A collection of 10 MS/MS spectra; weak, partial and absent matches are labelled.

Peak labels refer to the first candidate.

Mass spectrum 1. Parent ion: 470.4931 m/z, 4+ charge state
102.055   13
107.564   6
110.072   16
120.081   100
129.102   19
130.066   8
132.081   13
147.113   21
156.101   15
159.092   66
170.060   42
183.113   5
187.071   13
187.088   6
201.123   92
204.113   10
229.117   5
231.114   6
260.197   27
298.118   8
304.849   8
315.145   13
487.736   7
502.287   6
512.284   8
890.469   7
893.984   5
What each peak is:
- y1, 147.113
- y2, 260.197
- y4, 512.284
- y7, 890.469
- y8^2, 502.287
- b2, 229.117
- y1-H2O, 129.102
- a2, 201.123
- internal GE, 187.071
- internal WQ, 315.145
- immonium E, 102.055
- immonium H, 110.072
- immonium F, 120.081
- immonium W, 159.092
Sequence: DIWQFGELLQHHDLK
Reliability: probable, 90%
Formula: C87H127N23O24 | Precursor error: +0.5 ppm | Bonds covered: 6 of 14 | Organism: Bacillus subtilis | Precursor neutral mass: 1877.943 Da

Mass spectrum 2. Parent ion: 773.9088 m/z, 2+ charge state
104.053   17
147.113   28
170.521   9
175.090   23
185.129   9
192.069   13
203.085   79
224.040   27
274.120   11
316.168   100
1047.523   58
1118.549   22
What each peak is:
- y1, 147.113
- y9, 1047.523
- y10, 1118.549
- b2, 203.085
- b3, 316.168
- a2, 175.090
- internal AL, 185.129
- immonium M, 104.053
Sequence: MALLAPFHFDASVK
Reliability: probable, 90%
Formula: C73H111N17O18S | Precursor error: +1.1 ppm | Bonds covered: 5 of 13 | Organism: Bacillus subtilis | Precursor neutral mass: 1545.803 Da

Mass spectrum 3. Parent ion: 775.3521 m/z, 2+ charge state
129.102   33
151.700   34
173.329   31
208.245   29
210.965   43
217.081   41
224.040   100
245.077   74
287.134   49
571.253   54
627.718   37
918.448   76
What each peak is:
- y4, 571.253
- y7, 918.448
- b2, 245.077
- y1-H2O, 129.102
- a2, 217.081
- internal TGQ, 287.134
Sequence: DETGQTPHLC[+71.0371]YSK
Reliability: probable, 90%
Organism: Bacillus subtilis | Precursor neutral mass: 1548.690 Da

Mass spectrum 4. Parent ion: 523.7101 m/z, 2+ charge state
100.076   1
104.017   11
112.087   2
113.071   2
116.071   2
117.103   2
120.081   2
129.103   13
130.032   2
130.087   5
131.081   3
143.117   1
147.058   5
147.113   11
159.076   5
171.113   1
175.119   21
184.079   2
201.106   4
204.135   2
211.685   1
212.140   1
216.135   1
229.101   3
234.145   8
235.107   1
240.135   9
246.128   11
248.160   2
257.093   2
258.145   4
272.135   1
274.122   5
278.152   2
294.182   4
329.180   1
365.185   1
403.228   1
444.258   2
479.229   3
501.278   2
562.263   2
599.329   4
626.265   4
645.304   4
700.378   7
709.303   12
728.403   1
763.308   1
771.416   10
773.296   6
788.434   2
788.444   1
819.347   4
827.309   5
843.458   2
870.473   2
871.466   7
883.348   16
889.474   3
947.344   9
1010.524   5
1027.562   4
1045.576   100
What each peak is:
- y1, 147.113
- y2, 234.145
- y3, 365.185
- y4, 479.229
- y5, 626.265
- y6, 773.296
- y7, 947.344
- b2, 274.122
- y1-H2O, 129.103
- y1-NH3, 130.087
- y2-H2O, 216.135
- y5-CH4SO, 562.263
- y6-CH4SO, 709.303
- y7-CH4SO, 883.348
- a2, 246.128
Sequence: VC[+71.0371]M[+15.9949]M[+15.9949]NMSK
Reliability: probable, 90%
Organism: Bacillus subtilis | Precursor neutral mass: 1045.406 Da

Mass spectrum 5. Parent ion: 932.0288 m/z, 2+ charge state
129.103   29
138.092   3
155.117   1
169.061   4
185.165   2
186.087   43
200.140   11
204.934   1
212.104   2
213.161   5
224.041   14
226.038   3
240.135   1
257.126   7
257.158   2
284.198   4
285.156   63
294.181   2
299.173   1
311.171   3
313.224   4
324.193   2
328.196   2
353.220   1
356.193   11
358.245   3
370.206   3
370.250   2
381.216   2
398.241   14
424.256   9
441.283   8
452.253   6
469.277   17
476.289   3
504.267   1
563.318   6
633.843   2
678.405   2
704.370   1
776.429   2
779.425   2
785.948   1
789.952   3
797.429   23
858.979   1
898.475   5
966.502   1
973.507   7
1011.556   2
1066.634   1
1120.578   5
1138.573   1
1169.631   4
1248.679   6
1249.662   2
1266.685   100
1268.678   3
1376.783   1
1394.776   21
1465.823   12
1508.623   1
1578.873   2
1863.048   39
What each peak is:
- y11, 1266.685
- y11^2, 633.843
- b2, 186.087
- b3, 257.126
- y11-H2O, 1248.679
- y11-NH3, 1249.662
- b2-NH3, 169.061
- precursor, 1863.048
- internal AKI, 313.224
Sequence: QGAKIVVIDVHKNQTGR
Reliability: uncertain, 55%
Precursor neutral mass: 1862.043 Da

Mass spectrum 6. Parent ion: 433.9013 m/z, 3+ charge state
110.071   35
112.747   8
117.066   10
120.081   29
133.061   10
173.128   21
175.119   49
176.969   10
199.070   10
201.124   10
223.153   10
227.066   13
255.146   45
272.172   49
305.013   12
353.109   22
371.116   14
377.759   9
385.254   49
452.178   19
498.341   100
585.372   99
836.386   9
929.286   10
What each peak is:
- y1, 175.119
- y2, 272.172
- y3, 385.254
- y4, 498.341
- y5, 585.372
- y2-NH3, 255.146
- b2-H2O, 227.066
- b4-H2O, 371.116
- internal LS-CO, 173.128
- internal LS, 201.124
Sequence: EDGSVNLSLLPR
Reliability: probable, 90%
Formula: C55H94N16O20 | Precursor error: -0.7 ppm | Bonds covered: 5 of 11 | Organism: Bacillus subtilis | Precursor neutral mass: 1298.682 Da

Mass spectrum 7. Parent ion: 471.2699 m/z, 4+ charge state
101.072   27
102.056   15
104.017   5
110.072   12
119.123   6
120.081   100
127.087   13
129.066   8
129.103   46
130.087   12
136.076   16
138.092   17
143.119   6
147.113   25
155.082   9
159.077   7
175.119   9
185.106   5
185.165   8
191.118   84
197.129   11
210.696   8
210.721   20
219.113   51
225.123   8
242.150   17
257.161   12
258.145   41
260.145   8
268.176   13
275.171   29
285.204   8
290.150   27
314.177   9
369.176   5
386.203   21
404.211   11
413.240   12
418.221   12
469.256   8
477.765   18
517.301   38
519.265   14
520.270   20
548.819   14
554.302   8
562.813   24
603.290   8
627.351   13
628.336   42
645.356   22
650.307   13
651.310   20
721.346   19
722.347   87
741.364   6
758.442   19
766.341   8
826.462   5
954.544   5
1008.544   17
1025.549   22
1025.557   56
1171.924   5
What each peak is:
- y1, 147.113
- y2, 275.171
- y2^2, 138.092
- y3, 404.211
- y4, 517.301
- y5, 645.356
- y6, 758.442
- b2, 285.204
- b7^2, 413.240
- b8^2, 477.765
- b9, 1025.557
- b10^2, 562.813
- y1-H2O, 129.103
- y1-NH3, 130.087
- y2-H2O, 257.161
- y2-NH3, 258.145
- y3-H2O, 386.203
- y5-H2O, 627.351
- y5-NH3, 628.336
- y5-H2O^2, 314.177
- b2-NH3, 268.176
- b8-NH3^2, 469.256
- b9-NH3, 1008.544
- b10-NH3^2, 554.302
- immonium Q, 101.072
- immonium E, 102.056
Sequence: KRPGVC[+71.0371]LEAVLQLEQK
Reliability: probable, 90%
Organism: Bacillus subtilis | Precursor neutral mass: 1881.050 Da

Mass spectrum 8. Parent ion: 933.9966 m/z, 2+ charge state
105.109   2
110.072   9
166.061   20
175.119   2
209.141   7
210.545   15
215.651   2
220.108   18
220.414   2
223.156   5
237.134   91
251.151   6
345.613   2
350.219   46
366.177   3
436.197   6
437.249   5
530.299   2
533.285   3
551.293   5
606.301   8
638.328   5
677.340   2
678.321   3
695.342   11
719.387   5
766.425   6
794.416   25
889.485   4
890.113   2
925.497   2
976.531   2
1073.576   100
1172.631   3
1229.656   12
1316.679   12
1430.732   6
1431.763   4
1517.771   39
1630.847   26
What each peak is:
- y1, 175.119
- y3, 436.197
- y5, 606.301
- y6, 719.387
- y8, 889.485
- y9, 976.531
- y10, 1073.576
- y11, 1172.631
- y12, 1229.656
- y13, 1316.679
- y14, 1430.732
- y15, 1517.771
- y16, 1630.847
- b2, 237.134
- b3, 350.219
- b4, 437.249
- b5, 551.293
- b6, 638.328
- b7, 695.342
- b8, 794.416
- b5-H2O, 533.285
- b7-H2O, 677.340
- b7-NH3, 678.321
- a2, 209.141
- a8, 766.425
- precursor-NH3^2, 925.497
- internal HI-CO, 223.156
- internal HI, 251.151
- immonium H, 110.072
Sequence: VHISNSGVPSAVIGIC[+71.0371]SR
Reliability: probable, 90%
Organism: Bacillus subtilis | Precursor neutral mass: 1865.979 Da

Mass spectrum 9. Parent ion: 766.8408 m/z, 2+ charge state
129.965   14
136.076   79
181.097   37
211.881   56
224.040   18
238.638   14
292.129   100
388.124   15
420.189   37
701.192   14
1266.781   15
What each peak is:
- b2, 292.129
- b3, 420.189
- immonium Y, 136.076
Sequence: YQQISM[+15.9949]TDGMASGK
Reliability: outside chance, 35%
Could also be: YQQISMTDGM[+15.9949]ASGK (outside chance, 25%)
Positional isomers that this scan does not fully resolve.
Precursor neutral mass: 1531.667 Da

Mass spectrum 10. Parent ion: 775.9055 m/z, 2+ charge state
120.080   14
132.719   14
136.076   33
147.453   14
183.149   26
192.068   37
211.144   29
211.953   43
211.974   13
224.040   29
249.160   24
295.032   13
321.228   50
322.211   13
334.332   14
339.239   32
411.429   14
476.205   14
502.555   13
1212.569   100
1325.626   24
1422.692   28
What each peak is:
- y9, 1212.569
- y11, 1422.692
- b3, 339.239
- b3-H2O, 321.228
- b3-NH3, 322.211
- internal PL-CO, 183.149
- internal PL, 211.144
- immonium F, 120.080
- immonium Y, 136.076
Sequence: KPLPLYDC[+71.0371]DLFR
Reliability: uncertain, 60%
Precursor neutral mass: 1549.796 Da

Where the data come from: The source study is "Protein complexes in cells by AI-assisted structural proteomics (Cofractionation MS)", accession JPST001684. The sample originates from Bacillus subtilis subsp. subtilis str. 168. Enzymatic digestion was performed using trypsin. Acquisition was done on Q Exactive.